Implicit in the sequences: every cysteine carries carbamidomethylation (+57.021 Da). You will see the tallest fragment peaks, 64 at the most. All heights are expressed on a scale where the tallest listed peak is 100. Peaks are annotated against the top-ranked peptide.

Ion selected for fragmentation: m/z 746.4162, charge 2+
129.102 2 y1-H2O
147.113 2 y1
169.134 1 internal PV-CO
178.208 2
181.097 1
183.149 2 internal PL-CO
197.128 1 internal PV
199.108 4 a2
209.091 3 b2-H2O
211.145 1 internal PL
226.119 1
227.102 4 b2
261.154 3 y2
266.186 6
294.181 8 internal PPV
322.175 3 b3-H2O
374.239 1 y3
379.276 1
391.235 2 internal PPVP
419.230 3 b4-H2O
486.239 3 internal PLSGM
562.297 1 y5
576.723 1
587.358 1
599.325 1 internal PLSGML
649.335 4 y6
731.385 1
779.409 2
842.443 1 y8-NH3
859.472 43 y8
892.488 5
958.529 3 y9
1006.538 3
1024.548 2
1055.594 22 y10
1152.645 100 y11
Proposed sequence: EPLPPVPLSGMLNK
Chance of being right: 0.99
Lower-ranked matches: -
Chemical formula: C68H114N16O19S | Monoisotopic mass: 1490.8167 Da | Precursor error: +0.8 ppm | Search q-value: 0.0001 | Measured neutral mass: 1490.818 Da | Order not fixed by the main ion series: E1-P2, P7-L8, G10-M11

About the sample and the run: The study's record names Spodoptera frugiperda and Trichoplusia ni. Sample details: strain: High Five; material: cells; extract: tryptic peptides, high pH reversed-phase prefractionated; method: MaxQuant Andromeda peak list, HCD FTMS. For digestion, trypsin was used. The peak lists were processed by MaxQuant, which moves fragments of known charge to their 1+ m/z.